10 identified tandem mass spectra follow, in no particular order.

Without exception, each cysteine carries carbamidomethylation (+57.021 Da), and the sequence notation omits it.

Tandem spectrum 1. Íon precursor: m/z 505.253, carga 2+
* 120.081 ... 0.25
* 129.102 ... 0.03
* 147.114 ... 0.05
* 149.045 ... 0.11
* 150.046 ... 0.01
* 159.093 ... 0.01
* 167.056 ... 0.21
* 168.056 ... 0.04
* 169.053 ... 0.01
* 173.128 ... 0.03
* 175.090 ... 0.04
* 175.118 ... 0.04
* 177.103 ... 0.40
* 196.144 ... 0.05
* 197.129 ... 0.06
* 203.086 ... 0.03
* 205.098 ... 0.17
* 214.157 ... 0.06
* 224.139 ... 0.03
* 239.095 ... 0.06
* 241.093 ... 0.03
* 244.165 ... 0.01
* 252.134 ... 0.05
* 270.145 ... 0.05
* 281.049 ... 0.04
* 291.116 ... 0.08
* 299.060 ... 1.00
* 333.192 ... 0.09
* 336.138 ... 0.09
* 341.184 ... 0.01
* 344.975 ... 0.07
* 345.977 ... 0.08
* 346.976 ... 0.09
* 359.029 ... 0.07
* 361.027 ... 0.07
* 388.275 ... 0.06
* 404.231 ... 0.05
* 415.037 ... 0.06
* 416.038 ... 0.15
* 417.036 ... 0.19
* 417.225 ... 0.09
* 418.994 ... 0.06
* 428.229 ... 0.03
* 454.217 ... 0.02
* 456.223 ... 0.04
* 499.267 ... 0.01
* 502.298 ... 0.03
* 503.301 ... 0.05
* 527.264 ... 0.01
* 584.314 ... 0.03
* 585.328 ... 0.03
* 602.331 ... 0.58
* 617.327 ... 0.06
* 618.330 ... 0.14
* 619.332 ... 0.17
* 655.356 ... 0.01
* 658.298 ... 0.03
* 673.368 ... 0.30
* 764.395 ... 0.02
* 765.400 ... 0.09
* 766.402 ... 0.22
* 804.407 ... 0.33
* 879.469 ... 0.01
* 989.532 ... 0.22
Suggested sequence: GFMAPTAWK with an M+1 precursor
Confidence: 99%
Ions assigned:
| m/z | ion |
|---|---|
| 120.081 | Imm-F |
| 129.102 | y1-H2O |
| 147.114 | y1 |
| 159.093 | Imm-W |
| 177.103 | a2 |
| 205.098 | b2 |
| 252.134 | int. APT-H2O |
| 270.145 | int. APT |
| 333.192 | y2 |
| 336.138 | b3 |
| 341.184 | int. APTA |
| 404.231 | y3 |
| 456.223 | int. PTAW |
| 584.314 | y5-H2O |
| 602.331 | y5 |
| 655.356 | y6-H2O |
| 658.298 | b7-H2O |
| 673.368 | y6 |
| 804.407 | y7 |

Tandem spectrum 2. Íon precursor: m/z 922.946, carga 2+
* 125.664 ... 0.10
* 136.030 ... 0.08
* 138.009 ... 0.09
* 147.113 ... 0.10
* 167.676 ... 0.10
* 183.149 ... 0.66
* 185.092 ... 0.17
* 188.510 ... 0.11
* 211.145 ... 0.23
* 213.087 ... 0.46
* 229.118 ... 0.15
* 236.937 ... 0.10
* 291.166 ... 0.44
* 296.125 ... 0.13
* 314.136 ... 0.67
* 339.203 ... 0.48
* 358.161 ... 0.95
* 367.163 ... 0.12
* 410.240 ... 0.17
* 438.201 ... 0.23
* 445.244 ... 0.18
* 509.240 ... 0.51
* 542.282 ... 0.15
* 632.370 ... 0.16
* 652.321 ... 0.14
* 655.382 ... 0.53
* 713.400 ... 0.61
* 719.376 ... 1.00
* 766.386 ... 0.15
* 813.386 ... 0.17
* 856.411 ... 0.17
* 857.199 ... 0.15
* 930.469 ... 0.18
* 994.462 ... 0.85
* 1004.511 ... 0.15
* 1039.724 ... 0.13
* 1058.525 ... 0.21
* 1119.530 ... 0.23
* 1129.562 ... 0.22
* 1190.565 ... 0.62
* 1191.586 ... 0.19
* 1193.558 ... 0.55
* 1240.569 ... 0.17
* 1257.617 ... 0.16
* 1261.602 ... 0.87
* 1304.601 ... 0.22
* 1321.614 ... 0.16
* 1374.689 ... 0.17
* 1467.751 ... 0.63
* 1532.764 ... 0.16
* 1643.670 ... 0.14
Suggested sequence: DPTPIQAQGW[+31.9898]PIAM[+15.9949]SGK
Confidence: 90%
Ions assigned:
| m/z | ion |
|---|---|
| 147.113 | y1 |
| 185.092 | a2 |
| 213.087 | b2 |
| 291.166 | y3 |
| 296.125 | b3-H2O |
| 314.136 | b3 |
| 339.203 | int. PIQ |
| 410.240 | int. PIQA |
| 438.201 | y4 |
| 509.240 | y5 |
| 652.321 | b6 |
| 719.376 | y7 |
| 766.386 | y14^2 |
| 856.411 | y16-H2O^2 |
| 930.469 | y9-CH4SO |
| 994.462 | y9 |
| 1058.525 | y10-CH4SO |
| 1129.562 | y11-CH4SO |
| 1193.558 | y11 |
| 1257.617 | y12-CH4SO |
| 1304.601 | y12-NH3 |
| 1321.614 | y12 |
| 1467.751 | y14-CH4SO |

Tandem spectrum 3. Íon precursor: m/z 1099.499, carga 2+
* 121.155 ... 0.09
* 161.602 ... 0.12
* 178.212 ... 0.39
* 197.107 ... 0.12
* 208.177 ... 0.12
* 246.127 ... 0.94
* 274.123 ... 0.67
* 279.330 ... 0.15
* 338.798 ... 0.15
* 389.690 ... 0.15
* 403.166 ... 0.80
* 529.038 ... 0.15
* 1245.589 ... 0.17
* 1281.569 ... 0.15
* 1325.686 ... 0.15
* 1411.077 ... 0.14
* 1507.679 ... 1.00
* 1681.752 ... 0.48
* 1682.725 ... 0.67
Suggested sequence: CIELSSPEGQEEWLNYSR with an M+1 precursor
Confidence: 90%
Ions assigned:
| m/z | ion |
|---|---|
| 246.127 | a2 |
| 274.123 | b2 |
| 403.166 | b3 |
| 1507.679 | y12 |
| 1681.752 | y14 |

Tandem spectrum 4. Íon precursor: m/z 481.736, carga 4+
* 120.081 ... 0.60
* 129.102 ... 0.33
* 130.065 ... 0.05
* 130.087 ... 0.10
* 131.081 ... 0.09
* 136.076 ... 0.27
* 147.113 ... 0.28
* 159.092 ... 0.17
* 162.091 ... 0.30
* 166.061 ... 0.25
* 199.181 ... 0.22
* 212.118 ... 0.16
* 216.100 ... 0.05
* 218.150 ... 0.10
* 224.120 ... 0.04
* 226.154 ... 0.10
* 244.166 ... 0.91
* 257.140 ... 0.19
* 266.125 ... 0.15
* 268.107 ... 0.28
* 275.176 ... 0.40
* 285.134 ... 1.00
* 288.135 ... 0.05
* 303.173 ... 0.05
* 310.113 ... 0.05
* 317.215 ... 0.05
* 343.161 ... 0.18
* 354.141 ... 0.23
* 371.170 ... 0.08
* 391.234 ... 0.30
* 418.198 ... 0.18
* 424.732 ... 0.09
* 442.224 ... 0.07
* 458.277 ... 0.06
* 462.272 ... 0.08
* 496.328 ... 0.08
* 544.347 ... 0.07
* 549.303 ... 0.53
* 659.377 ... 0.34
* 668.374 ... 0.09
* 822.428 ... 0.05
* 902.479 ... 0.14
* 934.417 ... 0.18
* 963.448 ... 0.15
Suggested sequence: FHPERDTMFGGVSAFPK with an M+1 precursor
Confidence: 90%
Ions assigned:
| m/z | ion |
|---|---|
| 120.081 | Imm-F |
| 129.102 | y1-H2O |
| 130.087 | y1-NH3 |
| 147.113 | y1 |
| 226.154 | y2-H2O |
| 244.166 | y2 |
| 257.140 | a2 |
| 285.134 | b2 |
| 391.234 | y3 |
| 462.272 | y4 |
| 549.303 | y5 |

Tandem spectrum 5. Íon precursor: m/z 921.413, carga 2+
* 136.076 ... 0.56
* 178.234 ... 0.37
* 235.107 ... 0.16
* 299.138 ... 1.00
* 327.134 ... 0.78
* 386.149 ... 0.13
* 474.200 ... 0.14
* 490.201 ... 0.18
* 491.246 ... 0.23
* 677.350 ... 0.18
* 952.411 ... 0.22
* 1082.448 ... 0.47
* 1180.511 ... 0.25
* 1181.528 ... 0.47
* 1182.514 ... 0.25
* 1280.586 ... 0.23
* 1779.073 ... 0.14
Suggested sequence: YYYAVVECDSVASADK with an M+2 precursor
Confidence: 90%
Ions assigned:
| m/z | ion |
|---|---|
| 136.076 | Imm-Y |
| 235.107 | int. YA |
| 299.138 | a2 |
| 327.134 | b2 |
| 490.201 | b3 |
| 491.246 | y5 |
| 677.350 | y7 |
| 952.411 | y9 |
| 1180.511 | y11 |

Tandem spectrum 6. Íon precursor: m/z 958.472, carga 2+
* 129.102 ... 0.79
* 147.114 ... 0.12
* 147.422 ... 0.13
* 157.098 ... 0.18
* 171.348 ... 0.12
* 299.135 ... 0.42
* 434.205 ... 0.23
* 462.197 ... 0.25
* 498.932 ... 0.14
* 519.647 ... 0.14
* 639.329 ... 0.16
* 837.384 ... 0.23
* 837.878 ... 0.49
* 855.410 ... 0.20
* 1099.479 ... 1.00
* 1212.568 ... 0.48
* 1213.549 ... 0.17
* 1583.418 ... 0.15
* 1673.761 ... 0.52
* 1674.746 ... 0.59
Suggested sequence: KIPSNYIEDSEEYSIK with an M+1 precursor
Confidence: 90%
Ions assigned:
| m/z | ion |
|---|---|
| 129.102 | y1-H2O |
| 147.114 | y1 |
| 299.135 | int. PSN |
| 462.197 | int. PSNY |
| 837.384 | y14^2 |
| 855.410 | y7 |
| 1099.479 | y9 |
| 1212.568 | y10 |
| 1673.761 | y14 |

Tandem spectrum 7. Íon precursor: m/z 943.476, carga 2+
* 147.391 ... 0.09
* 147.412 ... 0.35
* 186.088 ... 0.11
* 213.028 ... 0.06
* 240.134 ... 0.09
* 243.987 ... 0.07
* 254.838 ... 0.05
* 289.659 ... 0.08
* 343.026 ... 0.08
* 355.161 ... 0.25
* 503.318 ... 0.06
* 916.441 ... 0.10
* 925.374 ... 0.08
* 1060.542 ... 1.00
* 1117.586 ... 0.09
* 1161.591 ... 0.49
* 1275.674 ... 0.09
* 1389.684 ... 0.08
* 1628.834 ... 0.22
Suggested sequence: GGAAPAADITPSALSSANSAR with an M+1 precursor
Confidence: 90%
Ions assigned:
| m/z | ion |
|---|---|
| 186.088 | b3 |
| 240.134 | int. AAP |
| 355.161 | int. PAAD |
| 1060.542 | y11 |
| 1161.591 | y12 |
| 1389.684 | y14 |
| 1628.834 | y17 |

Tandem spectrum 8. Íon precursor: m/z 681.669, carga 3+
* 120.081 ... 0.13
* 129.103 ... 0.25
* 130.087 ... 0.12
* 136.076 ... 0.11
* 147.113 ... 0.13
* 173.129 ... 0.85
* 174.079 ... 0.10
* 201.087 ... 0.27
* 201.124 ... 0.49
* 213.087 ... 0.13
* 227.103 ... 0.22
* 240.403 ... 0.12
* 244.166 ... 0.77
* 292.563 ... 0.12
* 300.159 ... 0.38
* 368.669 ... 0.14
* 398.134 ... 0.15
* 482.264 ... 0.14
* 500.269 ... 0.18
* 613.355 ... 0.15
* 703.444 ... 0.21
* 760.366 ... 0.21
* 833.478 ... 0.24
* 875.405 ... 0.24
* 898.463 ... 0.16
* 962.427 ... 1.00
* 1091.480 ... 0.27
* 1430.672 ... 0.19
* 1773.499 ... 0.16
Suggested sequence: TVAEVLPELESN[+0.9840]CDQLPK
Confidence: 98%
Ions assigned:
| m/z | ion |
|---|---|
| 129.103 | y1-H2O |
| 130.087 | y1-NH3 |
| 147.113 | y1 |
| 173.129 | a2 |
| 201.087 | int. AE |
| 201.124 | b2 |
| 227.103 | int. PE |
| 244.166 | y2 |
| 482.264 | b5-H2O |
| 500.269 | b5 |
| 613.355 | b6 |
| 760.366 | y6 |
| 875.405 | y7 |
| 962.427 | y8 |
| 1091.480 | y9 |

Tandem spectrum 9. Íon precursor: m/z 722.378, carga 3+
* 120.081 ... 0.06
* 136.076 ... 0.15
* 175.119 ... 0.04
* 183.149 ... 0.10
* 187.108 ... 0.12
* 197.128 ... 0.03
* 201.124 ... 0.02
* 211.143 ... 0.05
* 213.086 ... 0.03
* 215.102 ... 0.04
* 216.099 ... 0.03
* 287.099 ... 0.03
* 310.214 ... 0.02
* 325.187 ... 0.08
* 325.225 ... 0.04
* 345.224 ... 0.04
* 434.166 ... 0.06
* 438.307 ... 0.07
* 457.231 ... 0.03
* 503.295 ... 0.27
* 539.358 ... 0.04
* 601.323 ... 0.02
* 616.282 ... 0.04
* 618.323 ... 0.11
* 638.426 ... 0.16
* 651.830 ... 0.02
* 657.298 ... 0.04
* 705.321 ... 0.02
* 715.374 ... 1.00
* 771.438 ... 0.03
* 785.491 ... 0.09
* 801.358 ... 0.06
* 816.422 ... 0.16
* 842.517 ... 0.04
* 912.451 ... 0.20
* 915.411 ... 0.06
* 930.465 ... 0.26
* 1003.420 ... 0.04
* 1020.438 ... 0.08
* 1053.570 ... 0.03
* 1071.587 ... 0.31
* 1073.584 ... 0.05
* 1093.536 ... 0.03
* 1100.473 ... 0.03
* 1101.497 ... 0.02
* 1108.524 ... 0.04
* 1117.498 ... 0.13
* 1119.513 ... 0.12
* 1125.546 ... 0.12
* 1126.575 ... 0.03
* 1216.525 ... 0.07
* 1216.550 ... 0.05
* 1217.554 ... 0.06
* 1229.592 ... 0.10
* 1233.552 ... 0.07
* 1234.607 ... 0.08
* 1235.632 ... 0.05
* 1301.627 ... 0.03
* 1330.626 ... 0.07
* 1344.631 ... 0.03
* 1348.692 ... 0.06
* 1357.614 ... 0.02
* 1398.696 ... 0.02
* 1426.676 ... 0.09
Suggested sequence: KPVLTVFGNDYNTPDGTGIR with an M+1 precursor
Confidence: 90%
Ions assigned:
| m/z | ion |
|---|---|
| 120.081 | Imm-F |
| 136.076 | Imm-Y |
| 175.119 | y1 |
| 197.128 | int. PV |
| 201.124 | int. TV |
| 211.143 | b4-NH3^2 |
| 213.086 | int. PD |
| 216.099 | int. NT |
| 287.099 | int. GND |
| 310.214 | int. PVL |
| 325.225 | b3 |
| 345.224 | y3 |
| 434.166 | int. FGND |
| 438.307 | b4 |
| 503.295 | y5 |
| 539.358 | b5 |
| 618.323 | y6 |
| 638.426 | b6 |
| 715.374 | y7 |
| 785.491 | b7 |
| 816.422 | y8 |
| 842.517 | b8 |
| 912.451 | y9-H2O |
| 930.465 | y9 |
| 1053.570 | b10-H2O |
| 1071.587 | b10 |
| 1093.536 | y10 |
| 1348.692 | b12 |

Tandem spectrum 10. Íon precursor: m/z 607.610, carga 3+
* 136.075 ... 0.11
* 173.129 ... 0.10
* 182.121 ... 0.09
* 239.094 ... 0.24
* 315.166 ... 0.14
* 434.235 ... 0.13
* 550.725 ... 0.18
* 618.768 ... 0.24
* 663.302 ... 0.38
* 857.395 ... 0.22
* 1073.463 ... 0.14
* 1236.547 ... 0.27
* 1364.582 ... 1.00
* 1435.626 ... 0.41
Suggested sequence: LSNAAGAYTN[+0.9840]GHGGDTTGR
Confidence: 85%
Next best: something unlisted, probability 15%
Ions assigned:
| m/z | ion |
|---|---|
| 136.075 | Imm-Y |
| 173.129 | a2 |
| 315.166 | b3 |
| 434.235 | y4 |
| 618.768 | y12^2 |
| 663.302 | y7 |
| 857.395 | y9 |
| 1073.463 | y11 |
| 1236.547 | y12 |
| 1364.582 | y14 |
| 1435.626 | y15 |

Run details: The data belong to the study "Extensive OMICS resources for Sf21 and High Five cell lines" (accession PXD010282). Organisms in this study: Spodoptera frugiperda and Trichoplusia ni. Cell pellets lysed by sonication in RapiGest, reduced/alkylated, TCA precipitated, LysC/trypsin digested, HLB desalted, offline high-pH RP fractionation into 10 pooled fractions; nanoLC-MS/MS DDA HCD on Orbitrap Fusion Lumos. The proteins were cleaved with trypsin. Fragments with a clear isotope pattern were recalculated as singly charged ions.